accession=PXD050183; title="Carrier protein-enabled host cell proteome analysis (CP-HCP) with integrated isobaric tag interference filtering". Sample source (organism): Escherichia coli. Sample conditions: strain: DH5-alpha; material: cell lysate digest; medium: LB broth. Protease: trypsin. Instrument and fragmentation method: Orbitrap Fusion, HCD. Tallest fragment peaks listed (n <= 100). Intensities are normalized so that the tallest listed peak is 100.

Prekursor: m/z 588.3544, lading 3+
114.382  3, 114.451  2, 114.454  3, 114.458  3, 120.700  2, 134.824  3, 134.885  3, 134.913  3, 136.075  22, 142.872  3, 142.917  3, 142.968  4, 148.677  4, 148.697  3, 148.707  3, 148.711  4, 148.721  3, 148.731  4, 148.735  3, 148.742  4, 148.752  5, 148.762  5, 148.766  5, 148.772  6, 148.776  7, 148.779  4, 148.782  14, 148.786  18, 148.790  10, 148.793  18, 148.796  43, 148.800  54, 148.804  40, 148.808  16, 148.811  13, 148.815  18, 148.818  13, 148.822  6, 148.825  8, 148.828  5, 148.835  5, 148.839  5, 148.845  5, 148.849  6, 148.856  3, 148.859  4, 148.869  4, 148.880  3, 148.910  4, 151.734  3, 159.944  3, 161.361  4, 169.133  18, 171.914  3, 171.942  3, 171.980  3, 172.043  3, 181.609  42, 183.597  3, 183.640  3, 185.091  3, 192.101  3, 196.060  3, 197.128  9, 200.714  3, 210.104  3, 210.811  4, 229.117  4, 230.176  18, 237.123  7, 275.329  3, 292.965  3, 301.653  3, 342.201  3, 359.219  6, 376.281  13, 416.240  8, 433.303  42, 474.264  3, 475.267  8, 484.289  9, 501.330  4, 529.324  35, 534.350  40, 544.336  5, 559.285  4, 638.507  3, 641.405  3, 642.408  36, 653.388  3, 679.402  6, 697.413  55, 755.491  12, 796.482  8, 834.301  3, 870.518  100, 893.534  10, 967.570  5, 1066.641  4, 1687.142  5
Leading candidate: (+229.16)-EGILLDPVYTGK(+229.16) (confidence 99%)
Mods: a TMT 6/10/11-plex tag on the N-terminus and a TMT 6/10/11-plex tag on K12
Calculated mass: 1762.0282 Da
Precursor mass error: +7.4 ppm
Matched intensity: 40%
Cleavages seen: 11 of 11
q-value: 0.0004
Taxon: Escherichia coli
Cleavage: one end was not made by the enzyme
Order not fixed by the main ion series: none
Peaks accounted for: 376.28 y1 +K(+229.16) | 433.30 y2 +G | 534.35 y3 +T | 697.41 y4 +Y | 796.48 y5 +V | 893.53 y6 +P | 359.22 b1 +(+229.16)-E | 416.24 b2 +G | 529.32 b3 +I | 642.41 b4 +L | 755.49 b5 +L | 870.52 b6 +D | 967.57 b7 +P | 1066.64 b8 +V | 679.40 y4-H2O | 501.33 a3 | 136.08 imm. Y